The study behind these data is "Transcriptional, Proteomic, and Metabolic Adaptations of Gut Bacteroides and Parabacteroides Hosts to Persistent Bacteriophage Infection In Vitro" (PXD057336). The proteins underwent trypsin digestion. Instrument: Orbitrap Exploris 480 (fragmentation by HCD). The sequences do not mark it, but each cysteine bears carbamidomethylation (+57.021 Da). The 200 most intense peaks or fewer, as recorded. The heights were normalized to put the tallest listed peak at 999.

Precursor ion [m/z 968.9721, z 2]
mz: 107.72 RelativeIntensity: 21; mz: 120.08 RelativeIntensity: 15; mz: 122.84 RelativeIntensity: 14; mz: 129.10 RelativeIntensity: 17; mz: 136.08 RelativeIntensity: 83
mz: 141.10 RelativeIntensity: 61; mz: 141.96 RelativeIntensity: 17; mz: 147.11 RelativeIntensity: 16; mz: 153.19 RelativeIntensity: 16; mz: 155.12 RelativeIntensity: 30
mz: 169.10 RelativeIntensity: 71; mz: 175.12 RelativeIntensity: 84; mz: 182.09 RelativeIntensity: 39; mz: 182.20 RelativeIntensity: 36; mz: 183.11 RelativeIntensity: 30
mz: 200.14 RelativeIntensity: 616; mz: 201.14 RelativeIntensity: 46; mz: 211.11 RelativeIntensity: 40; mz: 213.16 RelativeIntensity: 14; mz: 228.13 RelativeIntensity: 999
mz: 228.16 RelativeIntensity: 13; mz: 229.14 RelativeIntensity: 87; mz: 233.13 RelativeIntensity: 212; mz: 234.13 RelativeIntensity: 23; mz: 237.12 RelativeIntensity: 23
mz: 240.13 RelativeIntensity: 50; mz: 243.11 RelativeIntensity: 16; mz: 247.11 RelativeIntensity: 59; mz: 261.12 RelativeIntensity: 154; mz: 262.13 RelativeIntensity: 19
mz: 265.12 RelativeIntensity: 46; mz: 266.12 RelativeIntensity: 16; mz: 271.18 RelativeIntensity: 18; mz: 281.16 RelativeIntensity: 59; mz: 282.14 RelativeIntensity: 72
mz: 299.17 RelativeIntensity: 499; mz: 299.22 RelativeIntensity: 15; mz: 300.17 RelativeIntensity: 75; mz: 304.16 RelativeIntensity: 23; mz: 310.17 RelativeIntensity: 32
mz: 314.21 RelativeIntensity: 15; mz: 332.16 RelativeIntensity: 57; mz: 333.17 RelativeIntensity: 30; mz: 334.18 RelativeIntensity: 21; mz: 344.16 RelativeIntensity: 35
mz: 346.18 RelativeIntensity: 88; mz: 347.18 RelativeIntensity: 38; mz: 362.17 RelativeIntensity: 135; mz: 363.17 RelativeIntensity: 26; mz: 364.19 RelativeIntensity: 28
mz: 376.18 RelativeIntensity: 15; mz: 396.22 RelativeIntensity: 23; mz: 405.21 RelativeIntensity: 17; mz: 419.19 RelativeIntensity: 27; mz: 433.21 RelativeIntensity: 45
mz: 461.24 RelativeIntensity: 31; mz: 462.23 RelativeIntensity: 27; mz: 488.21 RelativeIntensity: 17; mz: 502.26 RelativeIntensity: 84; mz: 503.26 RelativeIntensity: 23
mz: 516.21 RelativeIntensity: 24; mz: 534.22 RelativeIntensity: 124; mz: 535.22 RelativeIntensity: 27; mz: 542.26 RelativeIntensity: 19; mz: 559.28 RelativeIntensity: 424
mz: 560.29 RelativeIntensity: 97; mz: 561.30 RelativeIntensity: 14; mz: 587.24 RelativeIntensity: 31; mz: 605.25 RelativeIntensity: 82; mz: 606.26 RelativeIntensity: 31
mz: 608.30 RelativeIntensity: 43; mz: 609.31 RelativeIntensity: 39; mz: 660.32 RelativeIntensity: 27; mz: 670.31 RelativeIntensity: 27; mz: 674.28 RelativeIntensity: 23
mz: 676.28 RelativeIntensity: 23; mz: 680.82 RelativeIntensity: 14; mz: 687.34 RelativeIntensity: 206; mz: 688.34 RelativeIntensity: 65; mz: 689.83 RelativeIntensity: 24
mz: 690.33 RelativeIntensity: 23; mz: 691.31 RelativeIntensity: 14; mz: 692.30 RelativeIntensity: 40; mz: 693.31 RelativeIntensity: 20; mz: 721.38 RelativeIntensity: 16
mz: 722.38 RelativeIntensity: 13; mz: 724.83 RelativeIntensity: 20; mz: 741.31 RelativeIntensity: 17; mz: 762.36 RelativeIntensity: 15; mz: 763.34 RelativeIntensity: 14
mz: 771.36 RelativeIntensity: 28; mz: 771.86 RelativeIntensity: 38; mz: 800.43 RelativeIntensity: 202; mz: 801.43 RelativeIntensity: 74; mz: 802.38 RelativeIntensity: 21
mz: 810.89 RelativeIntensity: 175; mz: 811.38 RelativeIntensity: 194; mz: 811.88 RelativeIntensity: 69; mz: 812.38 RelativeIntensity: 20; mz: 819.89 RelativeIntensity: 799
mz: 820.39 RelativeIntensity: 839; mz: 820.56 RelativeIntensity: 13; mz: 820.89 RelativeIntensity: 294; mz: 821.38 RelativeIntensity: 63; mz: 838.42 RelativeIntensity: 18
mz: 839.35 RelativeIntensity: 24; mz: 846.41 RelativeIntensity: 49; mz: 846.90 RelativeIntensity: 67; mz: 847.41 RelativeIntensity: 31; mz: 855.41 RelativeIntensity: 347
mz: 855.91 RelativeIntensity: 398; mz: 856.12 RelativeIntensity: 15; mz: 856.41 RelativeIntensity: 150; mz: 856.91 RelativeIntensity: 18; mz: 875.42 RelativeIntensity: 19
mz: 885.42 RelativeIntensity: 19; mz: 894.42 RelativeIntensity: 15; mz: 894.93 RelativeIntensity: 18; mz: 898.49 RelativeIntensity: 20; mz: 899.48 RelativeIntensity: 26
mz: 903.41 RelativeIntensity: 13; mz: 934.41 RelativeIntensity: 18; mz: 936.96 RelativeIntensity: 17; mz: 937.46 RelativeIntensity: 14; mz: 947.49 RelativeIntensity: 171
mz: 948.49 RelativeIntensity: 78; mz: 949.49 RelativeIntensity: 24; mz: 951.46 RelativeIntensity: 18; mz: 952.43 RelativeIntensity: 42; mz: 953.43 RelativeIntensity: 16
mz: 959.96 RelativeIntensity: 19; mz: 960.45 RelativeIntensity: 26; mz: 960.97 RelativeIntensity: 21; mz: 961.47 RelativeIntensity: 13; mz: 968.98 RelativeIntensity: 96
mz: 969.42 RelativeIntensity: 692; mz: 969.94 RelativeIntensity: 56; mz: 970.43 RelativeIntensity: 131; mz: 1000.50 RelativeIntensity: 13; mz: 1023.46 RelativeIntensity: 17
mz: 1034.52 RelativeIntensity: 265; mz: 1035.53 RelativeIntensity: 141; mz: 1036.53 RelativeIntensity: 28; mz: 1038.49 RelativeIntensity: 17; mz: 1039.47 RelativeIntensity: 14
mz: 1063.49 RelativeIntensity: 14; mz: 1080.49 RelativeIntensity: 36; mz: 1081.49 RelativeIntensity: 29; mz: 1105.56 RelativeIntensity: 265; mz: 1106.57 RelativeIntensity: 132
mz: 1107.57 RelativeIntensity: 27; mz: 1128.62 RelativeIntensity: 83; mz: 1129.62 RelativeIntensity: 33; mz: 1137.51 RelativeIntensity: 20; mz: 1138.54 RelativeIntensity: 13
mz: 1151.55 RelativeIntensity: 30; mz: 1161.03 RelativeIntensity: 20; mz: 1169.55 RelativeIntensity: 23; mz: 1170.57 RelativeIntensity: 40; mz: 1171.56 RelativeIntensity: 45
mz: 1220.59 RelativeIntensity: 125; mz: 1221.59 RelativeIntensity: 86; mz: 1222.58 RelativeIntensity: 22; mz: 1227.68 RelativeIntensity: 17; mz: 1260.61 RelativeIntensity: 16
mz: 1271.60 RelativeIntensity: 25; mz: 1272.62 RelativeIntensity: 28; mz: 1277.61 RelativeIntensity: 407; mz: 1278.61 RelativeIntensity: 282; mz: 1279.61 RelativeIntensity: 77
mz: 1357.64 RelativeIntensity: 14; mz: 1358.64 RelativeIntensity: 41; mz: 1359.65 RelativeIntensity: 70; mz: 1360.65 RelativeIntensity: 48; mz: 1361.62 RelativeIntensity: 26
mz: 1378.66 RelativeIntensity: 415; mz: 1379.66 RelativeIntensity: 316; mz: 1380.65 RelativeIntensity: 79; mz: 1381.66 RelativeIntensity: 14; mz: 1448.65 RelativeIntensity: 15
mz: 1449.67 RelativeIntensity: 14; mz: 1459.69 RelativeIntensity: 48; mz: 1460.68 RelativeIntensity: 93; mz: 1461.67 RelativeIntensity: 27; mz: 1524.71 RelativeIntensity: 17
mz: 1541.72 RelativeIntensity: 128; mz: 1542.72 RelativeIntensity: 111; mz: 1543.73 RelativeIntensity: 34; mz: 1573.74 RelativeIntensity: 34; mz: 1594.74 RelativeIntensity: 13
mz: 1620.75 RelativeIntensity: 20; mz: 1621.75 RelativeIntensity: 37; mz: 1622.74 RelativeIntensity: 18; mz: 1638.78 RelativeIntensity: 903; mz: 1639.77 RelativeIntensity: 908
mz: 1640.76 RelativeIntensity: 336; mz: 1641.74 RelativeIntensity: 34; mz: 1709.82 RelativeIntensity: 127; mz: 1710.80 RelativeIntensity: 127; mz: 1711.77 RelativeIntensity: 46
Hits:
1. NIAPYTGDASFLQGPTER | 99%
Mods: none
Molecular formula: C85H129N23O29
Calculated monoisotopic mass: 1935.9327 Da
Mass error: -1.6 ppm
Share of listed intensity explained: 77%
Backbone bonds with an ion: 16 of 17
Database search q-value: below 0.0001
Precursor neutral mass: 1935.930 Da
Order not fixed by the main ion series: N1-I2
Ion assignments:
228.13,b2
1639.77,y15 isotope
1638.78,y15
820.39,y15 2+ isotope
819.89,y15 2+
200.14,a2
299.17,b3
559.28,b5
1378.66,b13
1277.61,y12
855.91,y16 2+ isotope
855.41,y16 2+
1379.66,b13 isotope
820.89,y15 2+ 2nd isotope
1278.61,y12 isotope
1034.52,y9
1105.56,y10
233.13,int. PY-CO
687.34,y6
800.43,y7
811.38,y15-NH3 2+
810.89,y15-H2O 2+
947.49,y8
261.12,int. PY
856.41,y16 2+ 2nd isotope
1035.53,y9 isotope
362.17,int. PYT
1106.57,y10 isotope
1541.72,y14
1709.82,y16
1220.59,y11
534.22,int. PYTGD
1542.72,y14 isotope
560.29,b5 isotope
229.14,b2 isotope
1221.59,y11 isotope
502.26,y4
175.12,y1
136.08,imm(Y)
605.25,int. PYTGDA
948.49,y8 isotope
1279.61,y12 2nd isotope
300.17,b3 isotope
801.43,y7 isotope
282.14,b3-NH3
169.10,int. AP
811.88,y15-NH3 2+ isotope
846.90,y16-NH3 2+
688.34,y6 isotope
141.10,int. AP-CO
281.16,b3-H2O
332.16,int. APY
846.41,y16-H2O 2+
201.14,a2 isotope
433.21,int. APYT
211.11,b2-NH3
771.86,y14 2+ isotope
1621.75,y15-NH3
344.16,int. PYT-H2O
1543.73,y14 2nd isotope
847.41,y16-NH3 2+ isotope
606.26,int. PYTGDA isotope
771.36,y14 2+
1036.53,y9 2nd isotope
670.31,y6-NH3
1107.57,y10 2nd isotope
535.22,int. PYTGD isotope
419.19,int. PYTG
1361.62,b13-NH3
363.17,int. PYT isotope
960.45,parent-NH3 2+
949.49,y8 2nd isotope
689.83,y13 2+
396.22,b4
503.26,y4 isotope
304.16,y2
234.13,int. PY-CO isotope
690.33,y13 2+ isotope
1222.58,y11 2nd isotope
812.38,y15-NH3 2+ 2nd isotope
1137.51,b11
262.13,int. PY isotope
959.96,parent-H2O 2+
542.26,b5-NH3
271.18,a3
856.91,y16 2+ 3rd isotope
405.21,y3
1524.71,y14-NH3
762.36,y14-H2O 2+
120.08,imm(F)
680.82,y13-H2O 2+
Likely also present: YTVLTSTGNNYIFGAGEK (2+), giving y1 147.11, b2 265.12, y3 333.17, b3 364.19, y5 461.24, y6 608.30, b9 937.46, y11 1169.55, y13 1357.64